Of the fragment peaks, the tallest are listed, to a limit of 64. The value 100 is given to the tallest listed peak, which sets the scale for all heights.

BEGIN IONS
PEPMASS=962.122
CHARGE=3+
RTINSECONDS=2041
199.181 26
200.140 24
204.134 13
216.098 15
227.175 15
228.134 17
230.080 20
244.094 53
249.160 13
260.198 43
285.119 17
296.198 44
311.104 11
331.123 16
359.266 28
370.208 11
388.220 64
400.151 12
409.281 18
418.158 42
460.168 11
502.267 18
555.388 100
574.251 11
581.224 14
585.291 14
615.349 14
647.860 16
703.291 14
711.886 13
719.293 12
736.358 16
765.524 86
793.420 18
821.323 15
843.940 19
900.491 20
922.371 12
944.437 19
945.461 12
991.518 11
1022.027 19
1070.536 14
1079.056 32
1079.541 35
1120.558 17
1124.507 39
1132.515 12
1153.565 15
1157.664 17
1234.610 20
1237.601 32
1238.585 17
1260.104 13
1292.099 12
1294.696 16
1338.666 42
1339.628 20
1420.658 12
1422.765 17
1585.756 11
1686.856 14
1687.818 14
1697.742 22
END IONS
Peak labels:
| m/z | ion |
|---|---|
| 260.20 | y2+ +LK |
| 359.27 | y3+ +V |
| 555.39 | y5+ +PV |
| 765.52 | y7+ +PI |
| 1157.66 | y10+ +NYD |
| 1294.70 | y11+ +H |
| 647.86 | y11++ |
| 1422.77 | y13+ +GA |
| 711.89 | y13++ |
| 793.42 | y14++ +Y |
| 1686.86 | y15+ +T |
| 843.94 | y15++ |
| 900.49 | y16++ +L |
| 1022.03 | y18++ +NE |
| 1079.06 | y19++ +N |
| 418.16 | b4+ |
| 581.22 | b5+ +Y |
| 1070.54 | y19-NH3++ |
| 285.12 | b3-H2O+ |
| 400.15 | b4-H2O+ |
| 296.20 | int(PVV) |
| 331.12 | int(SQD) |
| 409.28 | int(IPVV) |
Leading candidate: SSQDYM[Oxidation]NNELTYGAHNYDPIPVVLK (prob. 0.99)
Modified residues: oxidation on M6 | Molecular formula: C127H190N32O43S | Calculated mass: 2883.3385 Da | Matched intensity: 44% | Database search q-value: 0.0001 | Order not fixed by the main ion series: S1-D4, N8-E9, G13-A14, N16-D18, P19-I20, P21-V22, L24-K25

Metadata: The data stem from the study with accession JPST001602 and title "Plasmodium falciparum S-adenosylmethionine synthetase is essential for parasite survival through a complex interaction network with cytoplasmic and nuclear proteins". Sample conditions: organism: Plasmodium falciparum; strain: NF54; extract: streptavidin pull-down of biotinylated proteins; method: nanoLC-MS/MS Orbitrap Exploris 480 DDA positive mode. Digestion was done with trypsin. Fragmentation was done with HCD.